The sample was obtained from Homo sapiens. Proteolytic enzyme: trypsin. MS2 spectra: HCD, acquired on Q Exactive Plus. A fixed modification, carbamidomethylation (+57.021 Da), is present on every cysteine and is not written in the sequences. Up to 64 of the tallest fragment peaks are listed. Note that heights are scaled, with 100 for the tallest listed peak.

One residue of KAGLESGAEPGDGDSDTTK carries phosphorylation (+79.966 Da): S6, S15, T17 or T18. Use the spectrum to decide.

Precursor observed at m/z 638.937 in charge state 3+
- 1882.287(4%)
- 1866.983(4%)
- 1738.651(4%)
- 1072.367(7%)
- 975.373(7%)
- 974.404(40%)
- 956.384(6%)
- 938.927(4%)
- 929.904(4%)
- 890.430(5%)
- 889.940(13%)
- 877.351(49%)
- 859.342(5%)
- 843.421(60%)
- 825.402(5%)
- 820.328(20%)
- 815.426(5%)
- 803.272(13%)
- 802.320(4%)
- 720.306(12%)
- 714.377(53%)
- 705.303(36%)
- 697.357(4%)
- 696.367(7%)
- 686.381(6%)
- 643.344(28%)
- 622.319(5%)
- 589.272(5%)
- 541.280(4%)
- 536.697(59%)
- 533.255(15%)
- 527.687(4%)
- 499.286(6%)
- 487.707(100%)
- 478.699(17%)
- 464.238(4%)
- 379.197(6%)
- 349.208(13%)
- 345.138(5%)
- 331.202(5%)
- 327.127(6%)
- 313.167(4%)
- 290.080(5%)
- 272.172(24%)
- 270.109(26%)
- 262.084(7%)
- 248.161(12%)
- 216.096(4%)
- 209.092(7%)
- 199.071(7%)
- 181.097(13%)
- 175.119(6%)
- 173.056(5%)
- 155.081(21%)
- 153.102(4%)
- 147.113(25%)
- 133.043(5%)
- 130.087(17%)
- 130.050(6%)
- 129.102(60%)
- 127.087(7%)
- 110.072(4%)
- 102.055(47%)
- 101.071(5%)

Fits S15, not T17: y3 at 349.208 and y4 at 464.238. The site that agrees with y2 at 248.161, y3 at 349.208 and y4 at 464.238 is S15 and not T18. S15, not S6, is consistent with y10++ at 536.697, b8 at 714.377 and b9 at 843.421. It is on S15, making the peptide KAGLESGAEPGDGDS(+79.97)DTTK.

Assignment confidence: confident, 99%
Explained peaks: 487.707 [y10-H3PO4++], 843.421 [b9], 129.102 [y1-H2O], 536.697 [y10++], 714.377 [b8], 877.351 [y9-H3PO4], 102.055 [imm E], 974.404 [y10-H3PO4], 705.303 [y7-H3PO4], 643.344 [b7], 270.109 [int(PGD)], 147.113 [y1], 155.081 [int(PG)], 820.328 [y8-H3PO4], 130.087 [y1-NH3], 533.255 [y5-H3PO4], 349.208 [y3], 803.272 [y7], 248.161 [y2], 127.087 [int(PG-CO)], 696.367 [b8-H2O], 686.381 [a8], 499.286 [b5], 327.127 [int(PGDG)], 345.138 [int(ESGA)], 815.426 [a9], 825.402 [b9-H2O], 173.056 [int(GD)], 464.238 [y4], 313.167 [b7-H2O++], 216.096 [int(SGA)], 527.687 [y10-H2O++], 697.357 [b8-NH3]